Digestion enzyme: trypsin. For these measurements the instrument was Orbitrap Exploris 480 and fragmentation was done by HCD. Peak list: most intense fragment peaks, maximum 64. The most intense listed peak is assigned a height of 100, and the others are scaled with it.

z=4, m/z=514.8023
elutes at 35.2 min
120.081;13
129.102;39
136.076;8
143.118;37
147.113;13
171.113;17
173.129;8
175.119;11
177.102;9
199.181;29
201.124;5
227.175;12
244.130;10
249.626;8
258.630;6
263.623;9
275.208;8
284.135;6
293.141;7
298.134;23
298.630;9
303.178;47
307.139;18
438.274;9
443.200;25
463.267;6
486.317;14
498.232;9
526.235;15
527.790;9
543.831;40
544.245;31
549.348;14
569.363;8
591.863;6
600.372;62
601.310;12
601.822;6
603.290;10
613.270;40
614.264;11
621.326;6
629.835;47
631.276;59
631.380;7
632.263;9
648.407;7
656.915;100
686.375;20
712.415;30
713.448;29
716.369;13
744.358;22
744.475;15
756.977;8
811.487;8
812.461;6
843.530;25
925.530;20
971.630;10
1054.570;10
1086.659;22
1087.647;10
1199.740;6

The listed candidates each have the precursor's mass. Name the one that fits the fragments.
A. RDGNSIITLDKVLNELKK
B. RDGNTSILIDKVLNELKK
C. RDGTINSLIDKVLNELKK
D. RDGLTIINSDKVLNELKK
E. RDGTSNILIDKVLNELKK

B

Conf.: 0.99
Fragment matches: 147.113 = y1 +K; 275.208 = y2 +K; 631.380 = y5 +NEL; 843.530 = y7 +VL; 971.630 = y8 +K; 486.317 = y8^2+; 1086.659 = y9 +D; 543.831 = y9^2+; 1199.740 = y10 +I; 600.372 = y10^2+; 656.915 = y11^2+ +L; 438.274 = y11^3+; 713.448 = y12^2+ +I; 756.977 = y13^2+ +S; 443.200 = b4; 544.245 = b5 +T; 631.276 = b6 +S; 744.358 = b7 +I; 129.102 = y1-H2O; 591.863 = y10-NH3^2+; 648.407 = y11-NH3^2+; 526.235 = b5-H2O; 263.623 = b5-H2O^2+; 613.270 = b6-H2O; 307.139 = b6-H2O^2+; 603.290 = a6; 716.369 = a7; 173.129 = int(SI-CO); 199.181 = int(IL-CO); 201.124 = int(SI); 227.175 = int(IL); 244.130 = int(DK)